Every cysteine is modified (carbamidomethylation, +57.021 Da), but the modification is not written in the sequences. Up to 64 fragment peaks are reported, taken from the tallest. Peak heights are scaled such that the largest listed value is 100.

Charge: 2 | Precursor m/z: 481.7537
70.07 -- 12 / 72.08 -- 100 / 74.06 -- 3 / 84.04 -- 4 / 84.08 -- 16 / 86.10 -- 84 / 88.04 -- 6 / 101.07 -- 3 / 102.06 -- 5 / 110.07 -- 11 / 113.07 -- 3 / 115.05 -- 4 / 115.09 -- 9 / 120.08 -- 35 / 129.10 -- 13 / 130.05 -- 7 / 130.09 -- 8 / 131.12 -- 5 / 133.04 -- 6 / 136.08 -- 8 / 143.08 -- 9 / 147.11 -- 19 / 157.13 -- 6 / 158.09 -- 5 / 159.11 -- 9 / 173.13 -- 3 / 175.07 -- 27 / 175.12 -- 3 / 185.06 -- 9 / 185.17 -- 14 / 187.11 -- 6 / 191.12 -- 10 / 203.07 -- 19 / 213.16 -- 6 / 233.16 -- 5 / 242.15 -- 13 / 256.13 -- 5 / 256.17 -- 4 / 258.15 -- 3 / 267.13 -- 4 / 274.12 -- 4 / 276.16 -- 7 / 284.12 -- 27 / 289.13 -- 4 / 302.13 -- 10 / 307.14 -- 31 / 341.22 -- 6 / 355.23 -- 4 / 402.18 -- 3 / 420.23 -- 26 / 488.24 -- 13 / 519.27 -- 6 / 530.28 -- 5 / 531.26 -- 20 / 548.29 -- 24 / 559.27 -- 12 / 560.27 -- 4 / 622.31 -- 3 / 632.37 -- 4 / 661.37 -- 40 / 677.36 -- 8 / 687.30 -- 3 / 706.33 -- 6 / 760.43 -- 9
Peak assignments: 147.11 is y1+ | 307.14 is y2+ | 420.23 is y3+ | 548.29 is y4+ | 661.37 is y5+ | 760.43 is y6+ | 203.07 is b2+ | 302.13 is b3+ | 129.10 is y1-H2O+ | 130.09 is y1-NH3+ | 289.13 is y2-H2O+ | 530.28 is y4-H2O+ | 531.26 is y4-NH3+ | 185.06 is b2-H2O+ | 284.12 is b3-H2O+ | 88.04 is a1+ | 175.07 is a2+ | 159.11 is internal-SV-CO | 185.17 is internal-VI-CO | 187.11 is internal-SV | 213.16 is internal-VI | 242.15 is internal-IQ | 341.22 is internal-VIQ | 355.23 is internal-IQL | 402.18 is internal-QLC | 72.08 is immonium V | 84.04 is immonium Q-NH3 | 84.08 is immonium K-NH3 | 86.10 is immonium L/I | 101.07 is immonium Q | 133.04 is immonium C(cam)
Peptide: DSVIQLCK, secure, 99%
Modified residues: only the fixed ones
Chemical formula: C40H71N11O14S
Calculated monoisotopic mass: 961.4903 Da
Share of listed intensity explained: 71%
Source protein: Branched-chain-amino-acid aminotransferase (ilvE, B0M927)
Location: 262-269
Protein's organism: Anaerostipes caccae
Observed mass: 961.493 Da
Residues whose order the peaks leave open: D1-S2

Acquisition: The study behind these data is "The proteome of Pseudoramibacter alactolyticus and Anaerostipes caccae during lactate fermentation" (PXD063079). Species listed for the study: Anaerostipes caccae and Pseudoramibacter alactolyticus. The sample: material: cells; time: mid-exponential phase. Proteolytic enzyme: trypsin. How were the spectra acquired? On Q Exactive, using HCD.